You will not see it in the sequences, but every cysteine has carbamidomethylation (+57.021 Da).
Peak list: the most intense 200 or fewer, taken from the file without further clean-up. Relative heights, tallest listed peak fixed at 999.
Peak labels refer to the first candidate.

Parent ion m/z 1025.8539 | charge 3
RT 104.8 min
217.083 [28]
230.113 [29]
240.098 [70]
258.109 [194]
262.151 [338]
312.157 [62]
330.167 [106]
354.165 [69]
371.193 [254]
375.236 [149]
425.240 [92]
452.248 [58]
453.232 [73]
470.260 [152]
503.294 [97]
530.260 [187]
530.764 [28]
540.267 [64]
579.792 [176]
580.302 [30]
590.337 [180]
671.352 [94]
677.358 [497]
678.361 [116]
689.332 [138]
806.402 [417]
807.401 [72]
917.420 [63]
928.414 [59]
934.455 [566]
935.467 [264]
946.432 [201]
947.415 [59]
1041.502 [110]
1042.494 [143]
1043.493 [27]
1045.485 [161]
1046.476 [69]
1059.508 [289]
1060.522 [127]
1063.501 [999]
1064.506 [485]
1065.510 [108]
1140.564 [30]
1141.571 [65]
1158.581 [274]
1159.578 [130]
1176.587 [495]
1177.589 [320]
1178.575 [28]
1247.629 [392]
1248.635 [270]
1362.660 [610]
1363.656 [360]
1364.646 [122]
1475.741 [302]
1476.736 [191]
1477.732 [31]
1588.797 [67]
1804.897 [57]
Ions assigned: 217.083 = internal SE | 230.113 = a2 | 240.098 = b2-H2O | 258.109 = b2 | 262.151 = y2 | 312.157 = internal LSE-H2O | 330.167 = internal LSE | 354.165 = b3-NH3 | 371.193 = b3 | 375.236 = y3 | 452.248 = b4-H2O | 453.232 = b4-NH3 | 470.260 = b4 | 503.294 = y4 | 540.267 = b5-NH3 | 579.792 = y10-H2O(2+) | 677.358 = y6 | 678.361 = y6 13C | 806.402 = y7 | 807.401 = y7 13C | 928.414 = b8-H2O | 934.455 = y8 | 935.467 = y8 13C | 946.432 = b8 | 1041.502 = b9-H2O | 1042.494 = b9-NH3 | 1043.493 = b9-NH3 13C | 1045.485 = y9-H2O | 1059.508 = b9 | 1063.501 = y9 | 1064.506 = y9 13C | 1065.510 = y9 13C2 | 1140.564 = b10-H2O | 1158.581 = b10 | 1159.578 = b10 13C | 1176.587 = y10 | 1177.589 = y10 13C | 1247.629 = y11 | 1248.635 = y11 13C | 1362.660 = y12 | 1363.656 = y12 13C | 1475.741 = y13 | 1476.736 = y13 13C | 1477.732 = y13 13C2 | 1804.897 = y16
Peptide matches:
1. QELVSCTQLVLSELLDAIEQESSQISR | 99%
Molecular formula: C129H219N35O49S
Intensity explained: 88%
Bond coverage: 18 of 26
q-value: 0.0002
Stretches of unproven order: Q1-E2, S5-Q8, S12-L14, S26-R27

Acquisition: This sample is of Arabidopsis thaliana origin. Recorded for this sample: strain: Col-0; material: roots; treatment: naphthyl acetic acid; dose: 5 µM; time: 3 days after treatment (17 days growth); medium: 0.3x Murashige and Skoog, 1% sucrose, liquid; extract: anti-GFP co-immunoprecipitation of crosslinked microsomes. Digestion was done with trypsin. Instrument | Q Exactive.